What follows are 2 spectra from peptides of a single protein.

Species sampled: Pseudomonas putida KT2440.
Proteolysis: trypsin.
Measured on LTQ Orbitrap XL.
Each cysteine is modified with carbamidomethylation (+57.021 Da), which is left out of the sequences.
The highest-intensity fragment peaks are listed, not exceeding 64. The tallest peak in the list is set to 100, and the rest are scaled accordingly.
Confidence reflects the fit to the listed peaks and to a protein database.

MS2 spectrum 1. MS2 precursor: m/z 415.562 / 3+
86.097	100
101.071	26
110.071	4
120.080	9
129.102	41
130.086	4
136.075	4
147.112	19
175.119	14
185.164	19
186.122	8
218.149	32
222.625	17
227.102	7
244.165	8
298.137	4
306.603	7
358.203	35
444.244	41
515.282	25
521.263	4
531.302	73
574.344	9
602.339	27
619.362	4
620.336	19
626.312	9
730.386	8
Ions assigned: y1 +K (147.112), y2 +A (218.149), y4 +PE (444.244), y4^2 (222.625), y5 +A (515.282), b5 (531.302), b6 +A (602.339), y1-18 (129.102), y1-17 (130.086), y6-17 (626.312), a6 (574.344), int. PE (227.102), int. APE (298.137), L/I immonium (86.097), Q immonium (101.071), F immonium (120.080)
Peptide call: RLFGGAQAPEAK (near certain)

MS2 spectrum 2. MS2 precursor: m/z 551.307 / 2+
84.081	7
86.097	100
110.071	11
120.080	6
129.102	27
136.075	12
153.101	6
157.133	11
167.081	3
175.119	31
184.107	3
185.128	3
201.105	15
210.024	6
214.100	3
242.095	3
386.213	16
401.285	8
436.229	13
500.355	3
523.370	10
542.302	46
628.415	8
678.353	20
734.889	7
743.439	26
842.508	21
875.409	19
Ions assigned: y1 +R (175.119), y3 +LI (401.285), y4 +V (500.355), y5 +Q (628.415), y6 +D (743.439), y7 +V (842.508), b2-18 (242.095), parent-18^2 (542.302), L/I immonium (86.097)
Peptide call: QMVDQVLIR (near certain)

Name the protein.
Tryptophan 2-monooxygenase (PP_4983, Q88D45).

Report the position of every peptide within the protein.
QMVDQVLIR (363-371), RLFGGAQAPEAK (525-536).

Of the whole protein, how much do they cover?
21 out of 619 residues (3%).